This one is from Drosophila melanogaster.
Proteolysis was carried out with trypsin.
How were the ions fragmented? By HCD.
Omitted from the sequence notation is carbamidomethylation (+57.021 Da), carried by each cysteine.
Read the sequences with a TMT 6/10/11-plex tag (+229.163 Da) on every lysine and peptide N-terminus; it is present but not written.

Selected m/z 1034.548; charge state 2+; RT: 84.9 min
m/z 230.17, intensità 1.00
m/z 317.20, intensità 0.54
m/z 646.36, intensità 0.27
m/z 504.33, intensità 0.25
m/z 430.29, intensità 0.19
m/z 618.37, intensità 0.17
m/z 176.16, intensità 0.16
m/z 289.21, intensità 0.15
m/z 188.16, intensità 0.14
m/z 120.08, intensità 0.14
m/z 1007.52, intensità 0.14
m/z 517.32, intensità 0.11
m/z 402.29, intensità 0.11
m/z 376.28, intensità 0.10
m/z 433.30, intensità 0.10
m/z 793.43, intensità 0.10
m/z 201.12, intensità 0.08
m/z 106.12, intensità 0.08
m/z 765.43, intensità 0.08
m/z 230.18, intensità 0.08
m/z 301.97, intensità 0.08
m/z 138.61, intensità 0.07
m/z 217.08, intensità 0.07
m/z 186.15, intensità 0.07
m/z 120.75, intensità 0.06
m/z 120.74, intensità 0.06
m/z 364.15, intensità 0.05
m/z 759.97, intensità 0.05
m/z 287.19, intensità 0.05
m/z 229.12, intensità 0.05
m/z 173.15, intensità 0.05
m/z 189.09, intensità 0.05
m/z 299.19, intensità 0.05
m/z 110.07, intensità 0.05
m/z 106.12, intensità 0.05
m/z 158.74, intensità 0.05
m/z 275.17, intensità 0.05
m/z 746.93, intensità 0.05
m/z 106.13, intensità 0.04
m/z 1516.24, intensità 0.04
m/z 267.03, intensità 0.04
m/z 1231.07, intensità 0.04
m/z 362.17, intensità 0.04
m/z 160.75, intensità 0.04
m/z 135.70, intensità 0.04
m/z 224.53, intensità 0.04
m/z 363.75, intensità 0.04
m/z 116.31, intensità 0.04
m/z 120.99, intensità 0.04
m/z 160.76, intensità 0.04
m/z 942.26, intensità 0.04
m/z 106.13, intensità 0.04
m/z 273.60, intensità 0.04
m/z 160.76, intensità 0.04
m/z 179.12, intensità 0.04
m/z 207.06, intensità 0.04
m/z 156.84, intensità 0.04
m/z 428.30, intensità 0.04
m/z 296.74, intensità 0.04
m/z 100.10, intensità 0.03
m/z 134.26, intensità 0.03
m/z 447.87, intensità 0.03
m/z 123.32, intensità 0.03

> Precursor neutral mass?
2067.081 Da, i.e. (m/z − 1.00728) × 2.

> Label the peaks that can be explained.
mz,ion
376.28,y1
433.30,y2
504.33,y3
317.20,b1
430.29,b2
517.32,b3
646.36,b4
793.43,b5
1007.52,b7
289.21,a1
402.29,a2
618.37,a4
765.43,a5
362.17,internal FVD
364.15,internal SEF
120.08,immonium F
230.17,whole tag

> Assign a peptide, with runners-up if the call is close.
SISEFVDLEAEDAGK - 0.99

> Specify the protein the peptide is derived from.
Protein slender lobes (sle, Q8INM3), residues 635 to 649.

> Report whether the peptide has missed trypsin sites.
Missed sites: 0.